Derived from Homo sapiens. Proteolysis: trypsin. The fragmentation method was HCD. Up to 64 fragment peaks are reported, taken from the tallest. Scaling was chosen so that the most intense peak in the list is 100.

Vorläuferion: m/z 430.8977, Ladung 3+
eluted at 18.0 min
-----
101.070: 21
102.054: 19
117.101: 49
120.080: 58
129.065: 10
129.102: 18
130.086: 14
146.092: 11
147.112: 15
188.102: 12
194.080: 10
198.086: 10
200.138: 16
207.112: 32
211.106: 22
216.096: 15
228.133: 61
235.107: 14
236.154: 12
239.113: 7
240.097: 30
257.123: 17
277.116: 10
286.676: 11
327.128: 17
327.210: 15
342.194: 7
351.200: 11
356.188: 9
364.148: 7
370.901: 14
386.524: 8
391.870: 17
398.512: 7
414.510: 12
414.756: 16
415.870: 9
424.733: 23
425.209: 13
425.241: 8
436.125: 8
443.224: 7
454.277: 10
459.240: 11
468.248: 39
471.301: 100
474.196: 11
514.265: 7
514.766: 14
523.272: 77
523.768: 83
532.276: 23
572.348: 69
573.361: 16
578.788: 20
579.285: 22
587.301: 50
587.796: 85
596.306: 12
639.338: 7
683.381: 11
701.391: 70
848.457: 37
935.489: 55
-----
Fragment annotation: y1 +K = 147.112; y4 +PRA = 471.301; y4^2 = 236.154; y5 +T = 572.348; y5^2 = 286.676; y6 +E = 701.391; y6^2 = 351.200; y7 +F = 848.457; y7^2 = 424.733; y8 +S = 935.489; y8^2 = 468.248; y9^2 +Q = 532.276; y10^2 +Q = 596.306; b2 +VQ = 228.133; b3 +Q = 356.188; b4 +S = 443.224; y1-H2O = 129.102; y1-NH3 = 130.086; y4-NH3 = 454.277; y6-H2O = 683.381; y6-H2O^2 = 342.194; y8-H2O^2 = 459.240; y9-H2O^2 = 523.272; y9-NH3^2 = 523.768; y10-H2O^2 = 587.301; y10-NH3^2 = 587.796; b2-NH3 = 211.106; b4-H2O = 425.209; a2 = 200.138; int(QS-CO) = 188.102; int(QS-H2O) = 198.086; int(SF-CO) = 207.112; int(QS) = 216.096; int(SF) = 235.107; int(QQ) = 257.123; int(FE) = 277.116; int(SFE) = 364.148; immonium Q = 101.070; immonium E = 102.054; immonium F = 120.080
Likeliest peptide: VQQSFETPRAK
Confidence: high
Mods: none
Formula: C56H91N17O18
Mass error: -1.2 ppm
Explained intensity: 78%
Cleavages seen: 8 of 10
Protein: Caspase-4 (CASP4, P49662)
Order not shown by the fragments: P8-A10